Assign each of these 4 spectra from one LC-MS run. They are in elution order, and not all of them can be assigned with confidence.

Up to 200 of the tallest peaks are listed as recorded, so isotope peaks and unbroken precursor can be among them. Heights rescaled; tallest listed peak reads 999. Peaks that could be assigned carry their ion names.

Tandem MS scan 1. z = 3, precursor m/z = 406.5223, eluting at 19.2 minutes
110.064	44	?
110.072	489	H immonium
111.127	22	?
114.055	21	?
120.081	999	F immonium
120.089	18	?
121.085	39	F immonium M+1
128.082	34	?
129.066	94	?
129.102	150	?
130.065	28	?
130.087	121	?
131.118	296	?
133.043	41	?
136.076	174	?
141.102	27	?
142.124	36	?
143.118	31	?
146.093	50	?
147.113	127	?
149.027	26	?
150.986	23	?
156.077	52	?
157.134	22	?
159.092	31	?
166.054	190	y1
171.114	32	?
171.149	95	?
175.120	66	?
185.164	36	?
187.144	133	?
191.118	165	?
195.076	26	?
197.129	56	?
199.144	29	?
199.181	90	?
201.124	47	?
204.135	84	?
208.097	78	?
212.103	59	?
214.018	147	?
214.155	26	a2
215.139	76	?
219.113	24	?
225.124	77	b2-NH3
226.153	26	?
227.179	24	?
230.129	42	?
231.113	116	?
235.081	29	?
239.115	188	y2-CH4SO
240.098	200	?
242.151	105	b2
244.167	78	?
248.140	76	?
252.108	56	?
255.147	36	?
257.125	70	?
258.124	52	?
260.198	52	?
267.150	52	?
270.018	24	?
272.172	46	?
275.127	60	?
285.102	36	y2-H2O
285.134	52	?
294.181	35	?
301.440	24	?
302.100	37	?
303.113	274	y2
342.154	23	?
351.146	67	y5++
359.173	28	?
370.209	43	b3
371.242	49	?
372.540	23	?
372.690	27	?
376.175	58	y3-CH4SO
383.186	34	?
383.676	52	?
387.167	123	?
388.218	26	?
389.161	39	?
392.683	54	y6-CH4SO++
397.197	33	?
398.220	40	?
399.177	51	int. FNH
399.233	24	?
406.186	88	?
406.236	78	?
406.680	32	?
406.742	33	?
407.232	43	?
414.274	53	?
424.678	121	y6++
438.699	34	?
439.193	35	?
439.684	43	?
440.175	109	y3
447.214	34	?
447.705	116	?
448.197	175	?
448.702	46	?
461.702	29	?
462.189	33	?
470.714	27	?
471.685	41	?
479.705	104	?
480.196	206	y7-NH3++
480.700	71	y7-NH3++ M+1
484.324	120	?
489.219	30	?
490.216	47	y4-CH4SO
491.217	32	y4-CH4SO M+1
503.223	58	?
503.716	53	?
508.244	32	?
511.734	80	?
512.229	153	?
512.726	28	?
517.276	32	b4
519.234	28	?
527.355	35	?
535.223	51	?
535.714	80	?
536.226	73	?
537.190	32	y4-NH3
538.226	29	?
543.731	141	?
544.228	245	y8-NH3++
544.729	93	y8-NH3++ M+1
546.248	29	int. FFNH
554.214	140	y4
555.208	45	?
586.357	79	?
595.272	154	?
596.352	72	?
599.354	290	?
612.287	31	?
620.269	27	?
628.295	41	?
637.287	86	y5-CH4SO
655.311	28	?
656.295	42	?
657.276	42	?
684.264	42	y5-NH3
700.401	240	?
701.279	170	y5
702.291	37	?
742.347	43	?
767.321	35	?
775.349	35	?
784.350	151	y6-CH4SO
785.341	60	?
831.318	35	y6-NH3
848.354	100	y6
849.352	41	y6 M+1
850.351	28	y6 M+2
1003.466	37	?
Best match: LQQFFNHHM[Oxidation]
Probability correct: 0.99
Other contenders: none in contention
Theoretical neutral mass: 1216.5448 Da
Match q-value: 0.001
Precursor neutral mass: 1216.545 Da
Termini: one end was not made by the enzyme

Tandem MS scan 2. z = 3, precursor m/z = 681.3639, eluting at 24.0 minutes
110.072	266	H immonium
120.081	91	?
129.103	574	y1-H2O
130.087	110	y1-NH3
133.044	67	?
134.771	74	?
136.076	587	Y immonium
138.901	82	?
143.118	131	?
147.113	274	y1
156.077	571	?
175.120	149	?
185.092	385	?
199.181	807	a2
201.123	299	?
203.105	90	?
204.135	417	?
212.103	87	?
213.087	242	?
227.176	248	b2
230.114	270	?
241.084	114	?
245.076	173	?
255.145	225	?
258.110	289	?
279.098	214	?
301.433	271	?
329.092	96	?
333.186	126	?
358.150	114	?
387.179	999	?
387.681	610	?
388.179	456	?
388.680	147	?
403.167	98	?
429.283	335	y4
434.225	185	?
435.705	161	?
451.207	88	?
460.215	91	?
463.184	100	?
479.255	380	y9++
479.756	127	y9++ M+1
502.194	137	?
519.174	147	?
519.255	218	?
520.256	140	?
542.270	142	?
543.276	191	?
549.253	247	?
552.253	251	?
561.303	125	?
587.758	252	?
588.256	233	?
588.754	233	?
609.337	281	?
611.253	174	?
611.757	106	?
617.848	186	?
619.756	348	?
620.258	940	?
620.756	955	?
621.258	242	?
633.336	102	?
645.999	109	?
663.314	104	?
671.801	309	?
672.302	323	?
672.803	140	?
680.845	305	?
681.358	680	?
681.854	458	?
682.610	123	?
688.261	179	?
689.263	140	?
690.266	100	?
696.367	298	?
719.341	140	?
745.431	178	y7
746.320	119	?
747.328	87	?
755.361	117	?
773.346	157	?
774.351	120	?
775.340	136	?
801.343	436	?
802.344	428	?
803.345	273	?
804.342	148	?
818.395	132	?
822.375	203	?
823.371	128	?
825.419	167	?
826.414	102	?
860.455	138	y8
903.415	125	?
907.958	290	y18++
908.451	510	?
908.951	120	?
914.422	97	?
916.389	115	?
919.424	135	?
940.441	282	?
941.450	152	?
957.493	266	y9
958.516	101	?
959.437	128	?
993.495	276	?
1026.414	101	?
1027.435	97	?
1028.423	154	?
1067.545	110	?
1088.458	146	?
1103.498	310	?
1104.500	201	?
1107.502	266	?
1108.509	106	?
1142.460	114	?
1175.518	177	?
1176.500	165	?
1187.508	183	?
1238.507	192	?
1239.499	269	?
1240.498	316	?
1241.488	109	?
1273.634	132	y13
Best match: LIAYGHLTGSAPDNTTPGKK at M+1
Probability correct: 0.85
Other contenders: another sequence or form - 0.15
Theoretical neutral mass: 2040.0640 Da
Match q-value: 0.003
Source protein: ADP-ribosylation factor guanine nucleotide-exchange factor 1 (brefeldin A-inhibited) (arfgef1, A0A2R8Q904)
Precursor neutral mass: 2041.070 Da (M+1 peak)

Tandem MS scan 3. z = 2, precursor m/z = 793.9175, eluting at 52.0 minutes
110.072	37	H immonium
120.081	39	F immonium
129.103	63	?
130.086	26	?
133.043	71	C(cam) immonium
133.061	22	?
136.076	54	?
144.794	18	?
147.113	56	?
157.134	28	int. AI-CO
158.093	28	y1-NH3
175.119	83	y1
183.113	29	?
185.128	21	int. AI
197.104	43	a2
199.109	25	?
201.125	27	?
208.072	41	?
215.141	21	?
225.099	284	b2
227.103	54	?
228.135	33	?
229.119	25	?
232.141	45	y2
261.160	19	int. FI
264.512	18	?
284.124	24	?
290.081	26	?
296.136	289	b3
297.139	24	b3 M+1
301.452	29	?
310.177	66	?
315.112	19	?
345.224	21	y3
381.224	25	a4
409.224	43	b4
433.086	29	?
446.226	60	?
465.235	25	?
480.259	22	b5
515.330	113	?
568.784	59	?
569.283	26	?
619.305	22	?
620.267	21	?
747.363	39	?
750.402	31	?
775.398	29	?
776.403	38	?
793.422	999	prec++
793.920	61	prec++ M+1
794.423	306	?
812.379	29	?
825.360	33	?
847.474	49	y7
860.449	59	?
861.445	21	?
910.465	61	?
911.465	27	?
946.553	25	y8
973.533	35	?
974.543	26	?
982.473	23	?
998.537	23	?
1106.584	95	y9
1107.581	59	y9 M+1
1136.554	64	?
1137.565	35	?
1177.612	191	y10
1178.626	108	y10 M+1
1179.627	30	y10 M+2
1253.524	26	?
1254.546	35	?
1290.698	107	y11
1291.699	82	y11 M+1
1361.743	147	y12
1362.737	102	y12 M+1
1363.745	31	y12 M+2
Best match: SHAIAC[Carbamidomethyl]VNQFIIGR at M+1
Probability correct: 0.99
Other contenders: none in contention
Theoretical neutral mass: 1584.8195 Da
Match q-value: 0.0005
Source protein: Transportin-2 (tnpo2b, A0A8M9PNK8)
Precursor neutral mass: 1585.820 Da (M+1 peak)

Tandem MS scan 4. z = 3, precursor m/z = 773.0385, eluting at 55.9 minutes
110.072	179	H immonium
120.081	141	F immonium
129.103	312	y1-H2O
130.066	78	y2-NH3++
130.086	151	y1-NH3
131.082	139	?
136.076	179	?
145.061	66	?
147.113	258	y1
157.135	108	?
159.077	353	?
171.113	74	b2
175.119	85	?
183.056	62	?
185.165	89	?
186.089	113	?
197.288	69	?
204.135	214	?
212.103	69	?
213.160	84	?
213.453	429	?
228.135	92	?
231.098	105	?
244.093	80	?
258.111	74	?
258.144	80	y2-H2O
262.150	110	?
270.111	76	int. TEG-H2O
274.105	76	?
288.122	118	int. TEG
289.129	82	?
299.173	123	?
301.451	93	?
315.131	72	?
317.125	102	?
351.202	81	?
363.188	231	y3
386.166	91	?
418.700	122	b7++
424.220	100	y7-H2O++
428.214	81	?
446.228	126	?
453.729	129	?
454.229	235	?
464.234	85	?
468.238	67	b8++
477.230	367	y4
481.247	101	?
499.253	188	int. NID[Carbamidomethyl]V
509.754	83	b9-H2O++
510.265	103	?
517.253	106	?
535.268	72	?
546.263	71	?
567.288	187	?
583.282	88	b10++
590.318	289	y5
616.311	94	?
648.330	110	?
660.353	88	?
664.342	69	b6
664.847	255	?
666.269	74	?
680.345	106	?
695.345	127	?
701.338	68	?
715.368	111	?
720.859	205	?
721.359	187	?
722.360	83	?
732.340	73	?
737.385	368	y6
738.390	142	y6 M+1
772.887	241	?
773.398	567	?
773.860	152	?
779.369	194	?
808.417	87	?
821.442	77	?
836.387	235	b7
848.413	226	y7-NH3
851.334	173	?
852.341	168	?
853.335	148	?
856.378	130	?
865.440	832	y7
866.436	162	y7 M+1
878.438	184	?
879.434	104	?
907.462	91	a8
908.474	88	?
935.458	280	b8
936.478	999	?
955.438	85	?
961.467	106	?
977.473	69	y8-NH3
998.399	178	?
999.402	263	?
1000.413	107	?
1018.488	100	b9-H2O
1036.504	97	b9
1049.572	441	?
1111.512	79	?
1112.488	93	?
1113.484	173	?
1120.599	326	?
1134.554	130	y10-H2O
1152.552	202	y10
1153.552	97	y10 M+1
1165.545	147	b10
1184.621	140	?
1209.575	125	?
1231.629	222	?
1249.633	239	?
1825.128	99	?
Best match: LGEHNID[Carbamidomethyl]VTEGTEQFINSEK
Probability correct: 0.65
Other contenders: LGEH[Carbamidomethyl]NIDVTEGTEQFINSEK - 0.05; another sequence or form - 0.30
Precursor neutral mass: 2316.094 Da

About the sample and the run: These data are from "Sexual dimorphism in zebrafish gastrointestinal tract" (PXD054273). Species of origin: Danio rerio. Proteolysis was carried out with trypsin. The instrument in this experiment was Q Exactive HF; ions were fragmented by HCD.